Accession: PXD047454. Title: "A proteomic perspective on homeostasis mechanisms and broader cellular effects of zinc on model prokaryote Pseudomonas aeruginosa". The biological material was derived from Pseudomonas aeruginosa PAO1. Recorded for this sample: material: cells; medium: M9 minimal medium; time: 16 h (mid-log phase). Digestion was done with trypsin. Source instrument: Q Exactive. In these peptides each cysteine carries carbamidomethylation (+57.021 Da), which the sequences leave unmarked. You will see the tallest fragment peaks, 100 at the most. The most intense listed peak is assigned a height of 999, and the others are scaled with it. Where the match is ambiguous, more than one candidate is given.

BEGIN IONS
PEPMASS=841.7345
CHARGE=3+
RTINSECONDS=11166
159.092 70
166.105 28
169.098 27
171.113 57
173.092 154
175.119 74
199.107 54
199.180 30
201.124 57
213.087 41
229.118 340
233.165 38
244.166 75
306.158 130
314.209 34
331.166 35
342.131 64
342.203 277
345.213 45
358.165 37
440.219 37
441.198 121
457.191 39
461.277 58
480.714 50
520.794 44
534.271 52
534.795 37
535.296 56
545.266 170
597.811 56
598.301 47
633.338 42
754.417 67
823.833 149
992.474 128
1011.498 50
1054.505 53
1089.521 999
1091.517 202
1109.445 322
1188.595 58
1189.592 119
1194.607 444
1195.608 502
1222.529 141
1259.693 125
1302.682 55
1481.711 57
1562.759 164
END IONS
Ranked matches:
#1 LAGM(ox)EEEFGEILVPTEEVVEMR (fairly confident, 90%)
PTMs: oxidation on M4 | Formula: C109H175N25O39S2 | Monoisotopic mass: 2522.1920 Da | Error: -4.1 ppm | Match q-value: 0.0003 | From protein: Transcription termination/antitermination protein NusG (nusG, Q9HWC4) | Location: 28-49 | Stretches of unproven order: L1-E10, T15-E17, V19-E20
Fragment assignments: y1 = 175.119, y2 = 306.158, y4 = 534.271, y5 = 633.338, y8 = 992.474, y9 = 1089.521, y9²⁺ = 545.266, y10 = 1188.595, b10 = 1109.445, b11 = 1222.529, int PTEE = 457.191
Likely also present: IDLFPDEVYVFTPK, charge 2, m/z 841.94; its peaks: b2 = 229.118, y2 = 244.166, b3 = 342.203, y3 = 345.213, y6 = 754.417, y10 = 1194.607